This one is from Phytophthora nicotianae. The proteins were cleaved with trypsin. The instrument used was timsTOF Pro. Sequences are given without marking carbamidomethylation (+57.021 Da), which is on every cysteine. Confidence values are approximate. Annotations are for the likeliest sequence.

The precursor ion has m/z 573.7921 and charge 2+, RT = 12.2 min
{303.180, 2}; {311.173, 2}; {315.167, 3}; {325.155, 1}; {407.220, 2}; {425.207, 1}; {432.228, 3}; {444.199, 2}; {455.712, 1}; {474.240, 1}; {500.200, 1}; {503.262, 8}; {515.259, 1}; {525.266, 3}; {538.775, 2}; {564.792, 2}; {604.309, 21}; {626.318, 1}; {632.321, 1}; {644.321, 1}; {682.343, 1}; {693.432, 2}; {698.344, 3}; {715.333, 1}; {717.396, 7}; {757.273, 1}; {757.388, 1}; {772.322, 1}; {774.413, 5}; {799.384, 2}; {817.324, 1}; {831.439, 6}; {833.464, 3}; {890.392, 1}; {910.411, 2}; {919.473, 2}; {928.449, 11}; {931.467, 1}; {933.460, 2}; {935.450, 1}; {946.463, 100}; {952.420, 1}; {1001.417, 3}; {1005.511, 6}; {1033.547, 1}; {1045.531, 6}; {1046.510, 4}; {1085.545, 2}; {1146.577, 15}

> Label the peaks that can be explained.
946.463 (y(10)); 604.309 (y(6)); 1146.577 (p); 928.449 (y(10)-H2O); 503.262 (y(5)); 717.396 (y(7)); 831.439 (y(9)); 1045.531 (y(11)); 774.413 (y(8)); 432.228 (y(4)); 525.266 (b(6)-H2O); 303.180 (y(3)); 564.792 (p-H2O²⁺); 407.220 (y(9)-H2O²⁺); 626.318 (b(7)-H2O); 757.388 (y(8)-NH3); 644.321 (b(7))

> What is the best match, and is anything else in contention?
TVDGGLTAEAGR
Certainty: near certain, 99%
Other candidates: nothing close

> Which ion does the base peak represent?
The ion y(10) gives the peak at m/z 946.463; it corresponds to the last 10 residues (DGGLTAEAGR), charge 1+.

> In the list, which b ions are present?
b7.